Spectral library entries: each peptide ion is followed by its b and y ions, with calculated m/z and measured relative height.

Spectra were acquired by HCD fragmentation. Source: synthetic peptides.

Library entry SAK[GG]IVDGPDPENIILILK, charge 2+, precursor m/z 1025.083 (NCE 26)
147.1128 5 y1
260.1969 21 y2
373.2809 16 y3
401.2143 56 b3
486.3650 17 y4
514.2984 68 b4
599.4490 9 y5
613.3668 66 b5
669.3203 2 b12^2
725.8622 11 b13^2
728.3937 70 b6
782.4043 14 b14^2
785.4152 25 b7
824.9796 4 y15^2
826.5760 2 y7
838.9464 19 b15^2
895.4883 12 b16^2
946.0486 29 y16^2
952.0304 5 b17^2
997.4949 27 b9
1052.6714 50 y9
1167.6984 3 y10
1223.5902 3 b11
1264.7511 42 y11
1321.7726 100 y12
1436.7996 72 y13
1450.7173 6 b13
1535.8679 56 y14
1563.8013 9 b14
1648.9520 23 y15
1676.8854 5 b15
1789.9695 8 b16

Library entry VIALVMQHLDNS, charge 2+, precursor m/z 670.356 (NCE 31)
106.0499 2 y1
213.1598 94 b2
220.0928 8 y2
284.1969 100 b3
397.2809 30 b4
496.3493 7 b5
585.2627 29 y5
713.3213 7 y6
844.3618 41 y7
943.4302 49 y8
1005.5914 4 b9
1056.5143 25 y9
1120.6183 8 b10
1127.5514 65 y10
1240.6354 3 y11

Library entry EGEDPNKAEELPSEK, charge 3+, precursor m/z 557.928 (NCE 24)
147.1128 2 y1
187.0713 4 b2
230.6237 15 y4^2
276.1554 1 y2
287.1658 5 y5^2
316.1139 1 b3
351.6871 1 y6^2
363.1874 4 y3
416.2083 2 y7^2
431.1409 3 b4
451.7269 2 y8^2
460.2402 77 y4
485.7093 1 b9^2
515.7744 4 y9^2
550.2305 2 b10^2
572.7958 6 y10^2
573.3243 16 y5
621.3223 100 y11^2
678.8357 24 y12^2
702.3668 25 y6
743.3570 6 y13^2
771.8677 7 y14^2
831.4094 13 y7
902.4465 4 y8
1099.4539 1 b10

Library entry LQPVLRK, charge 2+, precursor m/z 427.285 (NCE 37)
147.1128 1 y1
242.1499 13 b2
303.2139 3 y2
306.7132 9 y5^2
416.2980 11 y3
515.3664 12 y4
612.4191 100 y5

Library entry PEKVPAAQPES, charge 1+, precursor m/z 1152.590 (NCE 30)
227.1026 9 b2
235.0925 4 y2
332.1452 21 y3
355.1976 18 b3
454.2660 43 b4
460.2038 5 y4
551.3188 3 b5
622.3559 8 b6
693.3930 19 b7
699.3308 100 y7
798.3992 11 y8
821.4516 70 b8
926.4942 5 y9
1047.5470 7 b10